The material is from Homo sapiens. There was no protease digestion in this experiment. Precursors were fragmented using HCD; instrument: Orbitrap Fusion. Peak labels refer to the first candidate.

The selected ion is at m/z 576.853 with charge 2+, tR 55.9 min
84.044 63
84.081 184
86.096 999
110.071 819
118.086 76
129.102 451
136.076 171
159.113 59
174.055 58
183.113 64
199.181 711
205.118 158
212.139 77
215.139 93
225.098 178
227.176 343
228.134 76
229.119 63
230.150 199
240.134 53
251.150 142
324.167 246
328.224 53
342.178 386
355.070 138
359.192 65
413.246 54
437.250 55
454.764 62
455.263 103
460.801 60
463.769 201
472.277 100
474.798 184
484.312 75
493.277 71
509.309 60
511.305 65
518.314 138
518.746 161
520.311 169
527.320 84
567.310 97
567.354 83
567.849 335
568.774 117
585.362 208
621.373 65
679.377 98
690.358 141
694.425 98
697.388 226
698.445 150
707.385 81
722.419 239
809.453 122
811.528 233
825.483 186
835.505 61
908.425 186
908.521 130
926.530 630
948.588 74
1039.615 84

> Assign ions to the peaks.
118.086: y1 +V
205.118: y2 +S
342.178: y3 +H
455.263: y4 +L
697.388: y6 +EL
825.483: y7 +K
413.246: y7²⁺
926.530: y8 +T
463.769: y8²⁺
1039.615: y9 +L
520.311: y9²⁺
227.176: b2 +IL
328.224: b3 +T
585.362: b5 +KE
698.445: b6 +L
811.528: b7 +L
948.588: b8 +H
474.798: b8²⁺
518.314: b9²⁺ +S
324.167: y3-H2O
437.250: y4-H2O
679.377: y6-H2O
908.521: y8-H2O
454.764: y8-H2O²⁺
511.305: y9-H2O²⁺
567.354: b5-H2O
509.309: b9-H2O²⁺
199.181: a2
567.849: p-H2O²⁺
212.139: internal TK-H2O
215.139: internal LT
225.098: internal HS
230.150: internal TK
251.150: internal LH
359.192: internal TKE
472.277: internal LTKE
484.312: internal KELL
493.277: internal ELLH
84.044: imm. E-H2O
84.081: imm. K-NH3
86.096: imm. L/I
110.071: imm. H

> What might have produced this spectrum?
ILTKELLHSV
Confidence in the match: 0.99
Alternatives: none found

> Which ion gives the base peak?
The signal at m/z 86.096 is annotated imm. L/I: the immonium ion of leucine or isoleucine.

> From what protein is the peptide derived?
Phosphatidylinositol-3,5-bisphosphate 3-phosphatase MTMR6 (MTMR6, Q9Y217), residues 548 to 557.